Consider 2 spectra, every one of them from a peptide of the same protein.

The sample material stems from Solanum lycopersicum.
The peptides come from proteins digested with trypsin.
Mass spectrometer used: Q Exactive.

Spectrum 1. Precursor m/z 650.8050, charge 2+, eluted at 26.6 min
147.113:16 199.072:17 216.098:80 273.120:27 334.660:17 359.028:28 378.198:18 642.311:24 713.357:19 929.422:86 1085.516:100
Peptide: SQGVDTATYGSSK [0.99]
Peak assignments:
147.113: y1
199.072: b2-NH3
216.098: b2
273.120: b3
378.198: y4
642.311: y6
929.422: y9
1085.516: y11

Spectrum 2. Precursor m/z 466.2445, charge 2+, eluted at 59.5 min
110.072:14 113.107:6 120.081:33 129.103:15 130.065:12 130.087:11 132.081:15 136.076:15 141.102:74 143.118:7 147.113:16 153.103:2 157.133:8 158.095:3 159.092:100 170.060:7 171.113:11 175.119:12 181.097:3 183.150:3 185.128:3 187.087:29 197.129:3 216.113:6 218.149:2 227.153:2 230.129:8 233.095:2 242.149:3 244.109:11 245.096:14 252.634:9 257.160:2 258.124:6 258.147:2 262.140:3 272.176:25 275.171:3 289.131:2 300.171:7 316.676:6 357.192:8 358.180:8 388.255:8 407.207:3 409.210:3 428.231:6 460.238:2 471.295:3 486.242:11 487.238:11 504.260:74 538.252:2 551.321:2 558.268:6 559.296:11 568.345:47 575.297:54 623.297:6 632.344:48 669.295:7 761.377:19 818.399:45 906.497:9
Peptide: LGWAPTMR [0.99]
Peak assignments:
143.118: a2
153.103: b2-H2O
158.095: y1-NH3
159.092: imm W
171.113: b2
175.119: y1
216.113: GW-CO internal
230.129: WA-CO internal
233.095: TM internal
244.109: GW internal
252.634: y4 2+
258.124: WA internal
289.131: y2-NH3
357.192: b3
407.207: y3
428.231: b4
487.238: y4-NH3
504.260: y4
558.268: y5-NH3
575.297: y5
761.377: y6
818.399: y7

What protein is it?
GDP-mannose 3',5'-epimerase (GME1, C6K2K9).

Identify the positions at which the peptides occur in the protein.
LGWAPTMR (316-323), SQGVDTATYGSSK (344-356).

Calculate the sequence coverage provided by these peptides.
covered=21; length=376 residues; coverage=6%